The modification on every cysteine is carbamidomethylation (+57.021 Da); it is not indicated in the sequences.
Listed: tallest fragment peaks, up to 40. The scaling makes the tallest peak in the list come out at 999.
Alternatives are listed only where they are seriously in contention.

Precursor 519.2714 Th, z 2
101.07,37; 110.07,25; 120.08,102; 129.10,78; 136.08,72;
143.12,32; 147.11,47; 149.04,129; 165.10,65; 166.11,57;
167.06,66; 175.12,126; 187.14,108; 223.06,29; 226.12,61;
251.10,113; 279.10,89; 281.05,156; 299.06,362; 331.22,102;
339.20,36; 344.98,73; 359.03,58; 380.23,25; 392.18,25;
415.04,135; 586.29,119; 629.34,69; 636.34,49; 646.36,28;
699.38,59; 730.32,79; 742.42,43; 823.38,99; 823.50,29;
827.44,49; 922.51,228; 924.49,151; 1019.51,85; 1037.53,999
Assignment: DYLSLDRR, secure, 99%
Intensity explained: 45%
Backbone bonds with an ion: 5 of 7
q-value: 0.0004
Measured neutral mass: 1036.528 Da
Order taken from the database: S4-D6
Fragment matches:
- precursor, 1037.53
- y7, 922.51
- y1, 175.12
- a2, 251.10
- y2, 331.22
- b2, 279.10
- immonium Y, 136.08
- y5-NH3, 629.34
- y6-NH3, 742.42
- y5, 646.36
- b3, 392.18
- y6 2+, 380.23

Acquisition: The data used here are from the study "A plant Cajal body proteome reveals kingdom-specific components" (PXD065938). The sample under study is from Nicotiana benthamiana. Recorded for this sample: material: leaf nuclear fractions and isolated Cajal bodies; extract: fluorescence-activated sorted nuclei and particles, crosslink reversed; method: label-free, Orbitrap Exploris 480, top20 HCD; pooled peak list. The protein sample was treated with trypsin for digestion. Fragments with a clear isotope pattern were recalculated as singly charged ions.